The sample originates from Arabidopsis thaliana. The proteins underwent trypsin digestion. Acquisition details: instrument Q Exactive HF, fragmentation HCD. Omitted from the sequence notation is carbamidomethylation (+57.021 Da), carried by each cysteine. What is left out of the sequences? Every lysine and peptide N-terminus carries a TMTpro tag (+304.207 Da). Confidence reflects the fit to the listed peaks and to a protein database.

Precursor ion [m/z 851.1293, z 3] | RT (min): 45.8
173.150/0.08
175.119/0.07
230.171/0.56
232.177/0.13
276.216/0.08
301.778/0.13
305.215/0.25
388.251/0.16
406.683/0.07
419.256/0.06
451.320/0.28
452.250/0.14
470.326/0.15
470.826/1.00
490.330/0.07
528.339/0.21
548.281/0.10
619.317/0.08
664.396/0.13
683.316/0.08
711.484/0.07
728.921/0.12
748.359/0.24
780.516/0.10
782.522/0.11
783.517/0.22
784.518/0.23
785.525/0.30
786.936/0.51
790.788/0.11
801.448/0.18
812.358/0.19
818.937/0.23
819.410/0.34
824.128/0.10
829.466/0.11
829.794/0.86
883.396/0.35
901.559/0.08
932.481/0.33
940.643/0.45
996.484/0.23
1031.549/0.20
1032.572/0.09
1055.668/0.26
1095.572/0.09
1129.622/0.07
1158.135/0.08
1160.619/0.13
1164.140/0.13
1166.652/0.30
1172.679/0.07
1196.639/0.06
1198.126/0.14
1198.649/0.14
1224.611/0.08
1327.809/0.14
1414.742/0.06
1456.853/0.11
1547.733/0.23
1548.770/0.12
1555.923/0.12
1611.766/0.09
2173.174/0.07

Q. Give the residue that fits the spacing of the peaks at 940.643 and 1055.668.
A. The match is asparagine (N) with deamidation: gap 115.025, residue mass 115.027.

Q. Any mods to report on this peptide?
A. Yes, the peptide carries oxidation on M1 and deamidation on N12.

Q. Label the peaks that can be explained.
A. tag ion (305.22), y(1) (451.32), b(1) (452.25), y(3)(2+) (470.83), y(4)(2+) (528.34), b(2)-CH4SO (548.28), b(3)-CH4SO (619.32), y(7)(2+) (664.40), b(3) (683.32), y(8)(2+) (728.92), b(4)-CH4SO (748.36), b(4) (812.36), precursor-CH4SO(3+) (829.79), b(5) (883.40), b(6)-CH4SO (932.48), y(3) (940.64), b(6) (996.48), b(7)-CH4SO (1031.55), y(4) (1055.67), b(12)-CH4SO (1547.73)

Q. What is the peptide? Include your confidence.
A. M[+15.9949]CAEAIVEGSQN[+0.9840]GKK
Estimated probability: 0.99
Runners-up: none close

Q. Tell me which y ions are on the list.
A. y1, y3, y4, y7 and y8.

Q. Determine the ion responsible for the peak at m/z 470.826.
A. m/z 470.826 is identified as y(3)(2+), representing the last 3 residues (GKK), charge 2+.

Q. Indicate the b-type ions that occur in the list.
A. b1, b3, b4, b5 and b6.

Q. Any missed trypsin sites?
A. Yes, 1: after K14.